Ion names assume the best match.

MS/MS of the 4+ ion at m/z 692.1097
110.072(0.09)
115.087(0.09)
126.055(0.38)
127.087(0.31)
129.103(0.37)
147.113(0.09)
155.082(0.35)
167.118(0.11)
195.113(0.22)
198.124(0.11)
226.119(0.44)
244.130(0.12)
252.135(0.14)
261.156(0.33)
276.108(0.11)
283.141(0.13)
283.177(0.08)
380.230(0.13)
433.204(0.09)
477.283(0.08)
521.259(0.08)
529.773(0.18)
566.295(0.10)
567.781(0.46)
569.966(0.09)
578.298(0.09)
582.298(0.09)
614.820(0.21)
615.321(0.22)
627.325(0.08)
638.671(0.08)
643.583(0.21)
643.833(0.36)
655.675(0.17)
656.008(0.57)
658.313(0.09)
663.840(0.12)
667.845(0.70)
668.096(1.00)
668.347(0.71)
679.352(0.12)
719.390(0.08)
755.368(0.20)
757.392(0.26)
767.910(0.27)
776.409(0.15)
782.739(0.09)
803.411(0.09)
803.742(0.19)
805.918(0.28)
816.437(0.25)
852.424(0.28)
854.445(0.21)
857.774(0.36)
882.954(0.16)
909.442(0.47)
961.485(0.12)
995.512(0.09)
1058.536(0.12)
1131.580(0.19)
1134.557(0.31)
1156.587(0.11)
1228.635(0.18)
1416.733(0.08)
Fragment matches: 129.10 = y1-H2O; 147.11 = y1; 167.12 = a2; 195.11 = b2; 244.13 = y2-NH3; 252.14 = internal GPP; 261.16 = y2; 283.14 = internal PQG; 283.18 = internal PGK; 380.23 = internal PPGK; 433.20 = y4; 477.28 = internal PPPGK; 521.26 = b11-NH3++; 529.77 = b11++; 567.78 = y11++; 569.97 = y17+++; 578.30 = b12++; 582.30 = internal PQGGNK; 638.67 = b20+++; 643.58 = y26++++; 643.83 = y26++++ iso1; 658.31 = y6; 667.85 = y27++++; 668.10 = y27++++ iso1; 668.35 = y27++++ iso2; 755.37 = y7; 757.39 = y15++; 776.41 = b8; 782.74 = y24+++; 805.92 = y16++; 816.44 = b17++; 852.42 = y8; 854.45 = y17++; 857.77 = y26+++; 882.95 = y18++; 909.44 = y9; 995.51 = y20++; 1058.54 = b11; 1134.56 = y11; 1228.64 = y25-H2O++; 1416.73 = y14
Best match: PPPQGGNKPQGPPPPGKPQGPPPQGDNK
Confidence: 0.99
PTMs: none | Elemental formula: C122H189N37O37 | Bond coverage: 17 of 27 | Protein: Basic salivary proline-rich protein 2 (PRB2, P02812) | Protein's organism: Homo sapiens | Order not shown by the fragments: P3-Q4, G5-K8, P9-Q10, P15-K17, P18-Q19, P23-Q24, G25-D26

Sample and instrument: The sample under study is from Homo sapiens. Sample details: material: stimulated saliva; extract: LysC and trypsin digest; method: nano-LC C18 reversed phase, Q Exactive HF, top12 DDA HCD. Fragmentation: HCD.